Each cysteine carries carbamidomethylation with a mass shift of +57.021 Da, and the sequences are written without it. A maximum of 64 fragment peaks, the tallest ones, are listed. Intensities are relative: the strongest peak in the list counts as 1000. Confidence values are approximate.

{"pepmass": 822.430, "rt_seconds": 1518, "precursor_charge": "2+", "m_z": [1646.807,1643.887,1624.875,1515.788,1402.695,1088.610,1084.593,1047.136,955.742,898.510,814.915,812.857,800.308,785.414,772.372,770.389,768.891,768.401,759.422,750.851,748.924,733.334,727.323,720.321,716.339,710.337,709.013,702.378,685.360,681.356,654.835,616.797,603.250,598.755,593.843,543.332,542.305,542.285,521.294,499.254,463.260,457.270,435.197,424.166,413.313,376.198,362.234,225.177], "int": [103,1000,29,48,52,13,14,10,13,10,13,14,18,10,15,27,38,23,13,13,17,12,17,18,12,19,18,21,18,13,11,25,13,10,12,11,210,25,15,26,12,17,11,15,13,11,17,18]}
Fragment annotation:
616.797	y10++
1402.695	y12+
1515.788	y13+
785.414	b7+
Rank 1: KLAVEDEIENERAK
Confidence: 90%
PTMs: none; Elemental formula: C69H118N20O26; Theoretical neutral mass: 1642.8526 Da; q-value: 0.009; Neutral mass: 1642.845 Da; Order not fixed by the main ion series: A3-V4, E5-E7, I8-K14

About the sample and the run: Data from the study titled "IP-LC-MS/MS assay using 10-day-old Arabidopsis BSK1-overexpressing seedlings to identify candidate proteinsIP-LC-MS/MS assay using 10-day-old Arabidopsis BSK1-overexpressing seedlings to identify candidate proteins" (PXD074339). Origin (species): Arabidopsis thaliana. Sample details: material: seedlings; time: 10 days; extract: anti-GFP immunoprecipitation. Digest: trypsin. These are CID spectra acquired on timsTOF Pro.